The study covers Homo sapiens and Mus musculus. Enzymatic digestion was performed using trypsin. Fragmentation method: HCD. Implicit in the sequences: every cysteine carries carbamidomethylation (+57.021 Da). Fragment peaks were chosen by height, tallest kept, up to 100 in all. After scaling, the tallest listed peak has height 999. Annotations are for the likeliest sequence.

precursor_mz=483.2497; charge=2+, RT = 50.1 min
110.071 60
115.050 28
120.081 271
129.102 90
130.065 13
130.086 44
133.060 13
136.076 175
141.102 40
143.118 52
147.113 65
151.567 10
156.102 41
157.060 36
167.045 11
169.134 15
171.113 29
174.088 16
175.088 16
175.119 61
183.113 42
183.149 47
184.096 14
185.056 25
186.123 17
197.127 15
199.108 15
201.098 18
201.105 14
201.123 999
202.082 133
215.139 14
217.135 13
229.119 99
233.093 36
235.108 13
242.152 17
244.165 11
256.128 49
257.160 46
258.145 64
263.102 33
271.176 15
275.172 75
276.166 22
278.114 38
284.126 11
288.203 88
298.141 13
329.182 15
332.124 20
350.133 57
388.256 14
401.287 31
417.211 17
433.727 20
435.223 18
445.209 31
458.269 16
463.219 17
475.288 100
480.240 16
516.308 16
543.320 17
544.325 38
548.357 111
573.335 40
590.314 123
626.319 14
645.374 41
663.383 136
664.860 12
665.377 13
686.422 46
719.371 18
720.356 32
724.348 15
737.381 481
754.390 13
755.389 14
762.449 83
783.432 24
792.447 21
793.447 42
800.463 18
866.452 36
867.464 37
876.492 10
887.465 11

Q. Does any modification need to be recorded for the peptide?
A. The answer is no.

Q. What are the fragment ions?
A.
ion	m/z
y1 +K	147.113
y2 +Q	275.172
y3 +L	388.256
y4 +S	475.288
y5 +D	590.314
y6 +F	737.381
b2 +DI	229.119
y1-H2O	129.102
y1-NH3	130.086
y2-H2O	257.160
y2-NH3	258.145
y6-H2O	719.371
y6-NH3	720.356
a2	201.123
int. FD-CO	235.108
int. LQ	242.152
int. FD	263.102
int. SLQ	329.182
int. FDS-H2O	332.124
int. FDS	350.133
int. IFDS	463.219
immonium F	120.081

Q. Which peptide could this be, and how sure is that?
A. DIFDSLQK, probability 99%

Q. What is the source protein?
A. Exopolyphosphatase PRUNE1 (PRUNE1, Q86TP1, Homo sapiens), residues 213 to 220 (not unique: other genes encoding it, 1).

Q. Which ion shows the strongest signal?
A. Ion: a2. m/z: 201.123. Corresponds to the first 2 residues (DI), charge 1+, minus CO.

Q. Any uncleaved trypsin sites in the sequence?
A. No, none.

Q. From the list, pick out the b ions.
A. b2.